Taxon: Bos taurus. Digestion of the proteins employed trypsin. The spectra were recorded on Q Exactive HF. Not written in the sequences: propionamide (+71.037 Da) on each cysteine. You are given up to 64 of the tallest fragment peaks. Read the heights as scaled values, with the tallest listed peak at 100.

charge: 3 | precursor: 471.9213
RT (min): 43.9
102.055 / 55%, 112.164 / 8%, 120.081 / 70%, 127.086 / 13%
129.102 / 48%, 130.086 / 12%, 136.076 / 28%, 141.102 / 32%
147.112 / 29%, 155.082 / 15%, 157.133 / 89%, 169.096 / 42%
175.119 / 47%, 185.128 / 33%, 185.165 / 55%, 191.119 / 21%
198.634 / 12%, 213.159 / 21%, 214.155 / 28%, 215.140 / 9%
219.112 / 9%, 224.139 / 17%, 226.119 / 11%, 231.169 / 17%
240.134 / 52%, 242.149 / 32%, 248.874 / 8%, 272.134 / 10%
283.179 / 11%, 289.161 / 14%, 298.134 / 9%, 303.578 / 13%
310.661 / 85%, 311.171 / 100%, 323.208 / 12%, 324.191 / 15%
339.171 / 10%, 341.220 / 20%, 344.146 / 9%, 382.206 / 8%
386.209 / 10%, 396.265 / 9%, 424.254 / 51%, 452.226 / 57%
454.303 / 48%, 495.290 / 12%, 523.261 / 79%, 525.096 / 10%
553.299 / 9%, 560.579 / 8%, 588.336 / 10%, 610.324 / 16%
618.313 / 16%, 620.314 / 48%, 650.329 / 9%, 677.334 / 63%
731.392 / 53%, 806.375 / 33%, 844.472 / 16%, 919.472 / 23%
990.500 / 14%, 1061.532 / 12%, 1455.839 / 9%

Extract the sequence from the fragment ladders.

The precursor appears at m/z 471.9213 with charge 3+; its neutral mass is 1412.742 Da.

y ions: C-terminus first, starting mass water plus a proton (19.018):
y1 175.119: +156.101 = R
y2 289.161: +114.042 = N
y3 452.226: +163.065 = Y
y4 523.261: +71.035 = A
y5 620.314: +97.053 = P
y6 677.334: +57.020 = G
y7 806.375: +129.041 = E
y8 919.472: +113.097 = L/I
y9 990.500: +71.028 = A
y10 1061.532: +71.032 = A
From the last y ion to the intact peptide (MH+): 352.22 = a gap that this step does not resolve

Starting from a proton (1.007), the b series reads from the N-terminus:
b2 185.128: +184.121 = a gap, perhaps A + L/I
b? 424.254: +239.126 = a gap that this step does not resolve
b? 495.290: +71.036 = A

Across the two ladders, b 185.128 to the complement of y 1061.532: 168.10 = a gap, perhaps A + P

Putting the steps together: [184.121][168.10]AALEGPAYNR. This is not a full sequence. Read L as L or I.

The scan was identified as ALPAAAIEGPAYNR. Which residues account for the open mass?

184.121 Da is AL, whose residues add up to 184.121.
168.10 Da is PA, whose residues add up to 168.090.
Total: 1412.741 Da calculated, 1412.742 Da from the precursor.

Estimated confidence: firm
Annotated peaks:
E immonium 102.055
int. GP-CO 127.086
Y immonium 136.076
int. PA-CO 141.102
int. GP 155.082
a2+ 157.133
int. PA 169.096
y1+ 175.119
b2+ 185.128
int. GPA 226.119
int. PAA 240.134
y2-NH3+ 272.134
y2+ 289.161
y5++ 310.661
int. PAAA 311.171
y6++ 339.171
b5+ 424.254
y3+ 452.226
b6+ 495.290
y4+ 523.261
int. PAAAIE 553.299
y5+ 620.314
y6+ 677.334
y7+ 806.375
y8+ 919.472
y9+ 990.500
y10+ 1061.532